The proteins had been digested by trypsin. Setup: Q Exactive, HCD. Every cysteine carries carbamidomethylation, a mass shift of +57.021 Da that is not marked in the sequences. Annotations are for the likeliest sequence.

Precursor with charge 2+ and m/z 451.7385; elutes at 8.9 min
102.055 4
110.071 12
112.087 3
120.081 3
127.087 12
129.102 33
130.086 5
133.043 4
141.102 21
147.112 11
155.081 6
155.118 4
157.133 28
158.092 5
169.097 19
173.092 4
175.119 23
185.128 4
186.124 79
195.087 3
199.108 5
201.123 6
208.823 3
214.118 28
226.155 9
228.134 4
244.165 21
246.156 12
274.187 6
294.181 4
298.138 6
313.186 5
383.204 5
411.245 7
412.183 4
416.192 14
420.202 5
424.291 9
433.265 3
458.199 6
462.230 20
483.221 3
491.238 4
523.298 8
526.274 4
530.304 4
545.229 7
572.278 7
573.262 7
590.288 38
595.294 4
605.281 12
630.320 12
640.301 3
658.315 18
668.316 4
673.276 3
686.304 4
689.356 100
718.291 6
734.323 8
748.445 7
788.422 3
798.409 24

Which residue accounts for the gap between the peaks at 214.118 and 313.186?
The residue matching the gap of 99.068 is valine (V), residue mass 99.068.

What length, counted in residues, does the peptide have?
Length: 8 residues.

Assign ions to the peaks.
ion	m/z
y6	689.36
a2	186.12
y5	590.29
b2	214.12
y1	175.12
y4	462.23
y2	246.16
y5-NH3	573.26
y5-H2O	572.28
y1-NH3	158.09
b3	313.19
E immonium	102.06
int VQ	228.13
y7	788.42
R-NH3 immonium	112.09

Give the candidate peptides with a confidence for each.
NVVQSEAR
Estimated confidence: very high

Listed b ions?
b2 and b3.

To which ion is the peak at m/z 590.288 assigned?
The m/z 590.288 peak is y5, meaning the last 5 residues (QSEAR), charge 1+.